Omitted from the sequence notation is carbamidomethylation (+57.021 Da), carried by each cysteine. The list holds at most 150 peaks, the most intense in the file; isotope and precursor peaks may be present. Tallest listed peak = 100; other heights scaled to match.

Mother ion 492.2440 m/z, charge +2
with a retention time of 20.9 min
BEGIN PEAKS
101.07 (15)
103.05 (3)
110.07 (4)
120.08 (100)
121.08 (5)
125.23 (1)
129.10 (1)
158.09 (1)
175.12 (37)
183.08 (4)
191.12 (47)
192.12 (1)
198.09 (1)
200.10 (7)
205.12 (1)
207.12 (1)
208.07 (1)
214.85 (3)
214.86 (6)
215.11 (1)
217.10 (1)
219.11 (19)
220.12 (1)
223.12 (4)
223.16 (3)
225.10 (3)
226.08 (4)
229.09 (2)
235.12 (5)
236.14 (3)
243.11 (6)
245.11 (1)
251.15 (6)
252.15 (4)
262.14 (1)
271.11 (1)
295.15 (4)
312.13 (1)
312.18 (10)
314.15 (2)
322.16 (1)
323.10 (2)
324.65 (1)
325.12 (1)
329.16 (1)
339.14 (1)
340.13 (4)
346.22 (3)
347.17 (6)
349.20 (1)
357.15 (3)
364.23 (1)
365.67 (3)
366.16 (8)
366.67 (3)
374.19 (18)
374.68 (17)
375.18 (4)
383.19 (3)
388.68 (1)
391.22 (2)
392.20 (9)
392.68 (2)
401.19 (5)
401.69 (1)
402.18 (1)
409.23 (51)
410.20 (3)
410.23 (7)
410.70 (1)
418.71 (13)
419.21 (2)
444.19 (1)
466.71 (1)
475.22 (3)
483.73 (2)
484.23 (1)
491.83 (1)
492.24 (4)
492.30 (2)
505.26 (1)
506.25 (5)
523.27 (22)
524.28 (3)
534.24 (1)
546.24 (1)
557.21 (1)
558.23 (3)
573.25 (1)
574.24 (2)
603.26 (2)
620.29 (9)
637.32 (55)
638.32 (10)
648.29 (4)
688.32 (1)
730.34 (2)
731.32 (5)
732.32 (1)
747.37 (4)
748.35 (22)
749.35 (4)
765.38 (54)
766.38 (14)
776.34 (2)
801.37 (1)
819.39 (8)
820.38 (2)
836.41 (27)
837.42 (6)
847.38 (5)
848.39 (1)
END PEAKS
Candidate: FAQNNPHR
Chance of being right: 99%
Formula: C42H62N16O12; Calculated mass: 982.4733 Da; Mass error: +0.1 ppm; Explained intensity: 81%; Backbone bonds with an ion: 7 of 7; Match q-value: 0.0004; Neutral mass: 982.473 Da; Stretches of unproven order: none
Ions assigned:
175.12	y1 +R
312.18	y2 +H
409.23	y3 +P
523.27	y4 +N
262.14	y4(2+)
637.32	y5 +N
765.38	y6 +Q
383.19	y6(2+)
836.41	y7 +A
418.71	y7(2+)
219.11	b2 +FA
347.17	b3 +Q
158.09	y1-17
295.15	y2-17
391.22	y3-18
392.20	y3-17
506.25	y4-17
620.29	y5-17
748.35	y6-17
374.68	y6-17(2+)
819.39	y7-17
410.20	y7-17(2+)
329.16	b3-18
444.19	b4-17
558.23	b5-17
191.12	a2
483.73	parent-17(2+)
492.24	parent(2+)
200.10	int AQ
207.12	int PH-28
215.11	int QN-28
229.09	int NN
235.12	int PH
243.11	int QN
314.15	int AQN
357.15	int QNN
101.07	Q immonium
110.07	H immonium
120.08	F immonium
121.08	F immonium+i
192.12	a2+i
220.12	b2+i
375.18	y6-17(2+)+i
410.23	y3+i
410.70	y7-17(2+)+i
419.21	y7(2+)+i
484.23	parent-17(2+)+i
524.28	y4+i
638.32	y5+i
749.35	y6-17+i
766.38	y6+i
820.38	y7-17+i
837.42	y7+i

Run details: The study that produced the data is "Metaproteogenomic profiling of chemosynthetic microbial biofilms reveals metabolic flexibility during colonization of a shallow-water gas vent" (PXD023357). Sample details: organism: microbial mat metagenome (Epsilon- and Gammaproteobacteria); material: filamentous microbial biofilm; setting: shallow-water marine gas vent, about 3 m depth; extract: total protein, Laemmli buffer and urea, in-gel trypsin digest; method: label-free nanoLC-MS/MS, C18, Q Exactive HF, data-dependent acquisition. Enzyme used for proteolysis: trypsin.